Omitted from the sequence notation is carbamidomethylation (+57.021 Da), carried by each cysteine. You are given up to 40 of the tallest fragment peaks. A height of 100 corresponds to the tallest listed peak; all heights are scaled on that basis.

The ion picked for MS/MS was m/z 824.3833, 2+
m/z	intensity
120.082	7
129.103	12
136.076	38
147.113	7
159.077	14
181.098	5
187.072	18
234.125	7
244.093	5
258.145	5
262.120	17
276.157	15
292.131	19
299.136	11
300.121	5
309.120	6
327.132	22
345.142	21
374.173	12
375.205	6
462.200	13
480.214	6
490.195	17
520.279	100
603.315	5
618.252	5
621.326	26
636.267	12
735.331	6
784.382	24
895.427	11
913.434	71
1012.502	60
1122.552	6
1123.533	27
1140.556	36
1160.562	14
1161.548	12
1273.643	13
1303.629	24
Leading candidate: ADGTYQVEYTPFEK
Estimated confidence: 99%
PTMs: none; Molecular formula: C75H106N16O26; Monoisotopic mass: 1646.7464 Da; Share of listed intensity explained: 81%; From protein: Filamin-B (FLNB, O75369); Residues: 1286-1299; Organism: Homo sapiens; Neutral mass: 1646.752 Da
Marked peaks: immonium F (120.082); y1-H2O (129.103); immonium Y (136.076); y1 (147.113); a2 (159.077); b2 (187.072); b3 (244.093); y2-H2O (258.145); y2 (276.157); internal YQ (292.131); b4-H2O (327.132); b4 (345.142); internal PFE (374.173); b5-H2O (490.195); y4 (520.279); y5-H2O (603.315); b6-H2O (618.252); y5 (621.326); b6 (636.267); b7 (735.331); y7-H2O (895.427); y7 (913.434); y8 (1012.502); y9-H2O (1122.552); y9-NH3 (1123.533); y9 (1140.556); y10 (1303.629)

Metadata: The origin of the sample is Homo sapiens. The fragmentation method was HCD.